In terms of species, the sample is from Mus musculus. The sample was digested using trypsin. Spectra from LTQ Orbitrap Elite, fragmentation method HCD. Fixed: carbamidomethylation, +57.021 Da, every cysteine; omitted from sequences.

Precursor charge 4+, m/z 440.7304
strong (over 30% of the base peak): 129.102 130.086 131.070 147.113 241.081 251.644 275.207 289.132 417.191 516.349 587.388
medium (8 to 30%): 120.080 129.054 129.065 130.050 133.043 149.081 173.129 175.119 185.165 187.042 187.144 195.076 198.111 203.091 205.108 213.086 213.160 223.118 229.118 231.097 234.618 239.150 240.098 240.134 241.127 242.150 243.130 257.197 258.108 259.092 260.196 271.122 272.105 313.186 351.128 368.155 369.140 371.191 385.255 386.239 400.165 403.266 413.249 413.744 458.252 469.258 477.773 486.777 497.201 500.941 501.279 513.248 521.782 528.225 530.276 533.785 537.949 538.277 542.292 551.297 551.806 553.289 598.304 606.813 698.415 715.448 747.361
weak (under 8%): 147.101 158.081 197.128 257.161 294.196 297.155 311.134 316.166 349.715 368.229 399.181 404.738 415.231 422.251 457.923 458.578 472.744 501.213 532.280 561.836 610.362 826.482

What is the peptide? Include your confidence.
- CKQLEEEQQALQKK, secure

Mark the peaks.
y1-H2O 129.102
y1-NH3 130.086
a1 133.043
y1 147.113
y6+++ 239.150
y2-H2O 257.197
b2-H2O 271.122
b2-NH3 272.105
y2 275.207
b2 289.132
y5++ 294.196
internal QAL 313.186
y6-NH3++ 349.715
internal QLE 371.191
y3-H2O 385.255
y3-NH3 386.239
b3-H2O 399.181
b3-NH3 400.165
y3 403.266
y7-NH3++ 413.744
b3 417.191
y7++ 422.251
y8-H2O++ 477.773
y8++ 486.777
b4-NH3 513.248
y4 516.349
b4 530.276
y9-H2O++ 542.292
y9++ 551.297
y5 587.388
y10-H2O++ 606.813
y6-NH3 698.415
y6 715.448
y7-NH3 826.482

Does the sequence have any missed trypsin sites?
Missed cleavages: 2; C-terminal to K2 and K13.

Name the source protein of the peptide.
Tropomyosin beta chain (Tpm2, P58774), residues 36 to 49.

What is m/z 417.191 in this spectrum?
Peak m/z 417.191 -> b3: the first 3 residues (CKQ), charge 1+.

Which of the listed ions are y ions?
y1, y2, y3, y4, y5, y6, y7, y8 and y9.